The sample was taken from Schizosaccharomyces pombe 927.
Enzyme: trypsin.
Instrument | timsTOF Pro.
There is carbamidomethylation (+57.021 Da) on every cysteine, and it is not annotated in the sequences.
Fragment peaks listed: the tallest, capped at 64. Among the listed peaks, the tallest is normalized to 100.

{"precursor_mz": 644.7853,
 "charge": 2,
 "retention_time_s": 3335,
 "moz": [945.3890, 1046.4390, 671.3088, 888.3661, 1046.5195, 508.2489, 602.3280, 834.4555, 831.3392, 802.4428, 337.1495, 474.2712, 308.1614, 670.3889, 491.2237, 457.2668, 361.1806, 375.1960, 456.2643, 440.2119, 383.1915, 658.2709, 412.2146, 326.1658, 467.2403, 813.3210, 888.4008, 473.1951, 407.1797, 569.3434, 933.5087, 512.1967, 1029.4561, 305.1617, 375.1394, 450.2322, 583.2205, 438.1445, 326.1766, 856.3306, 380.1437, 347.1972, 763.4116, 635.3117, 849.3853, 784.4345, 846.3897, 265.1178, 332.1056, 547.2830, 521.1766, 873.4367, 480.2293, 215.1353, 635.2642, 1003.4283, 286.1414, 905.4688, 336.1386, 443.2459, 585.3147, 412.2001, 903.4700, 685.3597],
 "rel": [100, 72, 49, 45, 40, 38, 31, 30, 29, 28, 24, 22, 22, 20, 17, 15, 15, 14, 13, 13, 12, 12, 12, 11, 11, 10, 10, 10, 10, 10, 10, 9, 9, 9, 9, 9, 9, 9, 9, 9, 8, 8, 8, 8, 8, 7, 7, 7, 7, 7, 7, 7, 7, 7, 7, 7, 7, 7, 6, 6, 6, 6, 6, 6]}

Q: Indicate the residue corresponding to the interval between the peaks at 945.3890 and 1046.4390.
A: For a gap of 101.0500, the match is threonine (T), with residue mass 101.0477.

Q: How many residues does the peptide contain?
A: The peptide has 11 residues.

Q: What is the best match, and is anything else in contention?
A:
1. ELTGGCYFGER 0.99

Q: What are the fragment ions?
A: 215.1353 a2 | 326.1658 b3-H2O | 361.1806 y3 | 383.1915 b4-H2O | 438.1445 internal-GGCY | 440.2119 b5-H2O | 473.1951 y8^2 | 491.2237 y4-NH3 | 508.2489 y4 | 671.3088 y5 | 813.3210 y6-H2O | 831.3392 y6 | 888.3661 y7 | 945.3890 y8 | 1046.4390 y9

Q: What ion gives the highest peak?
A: The m/z 945.3890 peak is y8, meaning the last 8 residues (GGCYFGER), charge 1+.